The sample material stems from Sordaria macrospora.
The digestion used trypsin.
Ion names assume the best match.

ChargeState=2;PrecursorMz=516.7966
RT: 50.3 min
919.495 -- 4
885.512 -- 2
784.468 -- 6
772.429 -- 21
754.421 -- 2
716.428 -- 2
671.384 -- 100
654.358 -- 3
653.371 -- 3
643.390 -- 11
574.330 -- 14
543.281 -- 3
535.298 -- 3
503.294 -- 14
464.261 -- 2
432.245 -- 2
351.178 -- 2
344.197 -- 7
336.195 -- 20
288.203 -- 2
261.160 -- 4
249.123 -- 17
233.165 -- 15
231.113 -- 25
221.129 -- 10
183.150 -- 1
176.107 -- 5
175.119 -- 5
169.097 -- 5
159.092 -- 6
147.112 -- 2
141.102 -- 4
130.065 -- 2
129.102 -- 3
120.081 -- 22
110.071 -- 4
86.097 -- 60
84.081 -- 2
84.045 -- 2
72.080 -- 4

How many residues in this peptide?
It has 10 residues.

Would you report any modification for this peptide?
No reportable modification.

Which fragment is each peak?
86.097 immonium L/I | 120.081 immonium F | 141.102 internal-PA-CO | 169.097 internal-PA | 175.119 y1+ | 221.129 a2+ | 231.113 b2-H2O+ | 249.123 b2+ | 336.195 y7++ | 344.197 b3-H2O+ | 503.294 y5+ | 574.330 y6+ | 653.371 y7-H2O+ | 654.358 y7-NH3+ | 671.384 y7+ | 784.468 y8+ | 885.512 y9+

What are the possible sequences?
#1 FTIPAGTLGR (prob. 0.99)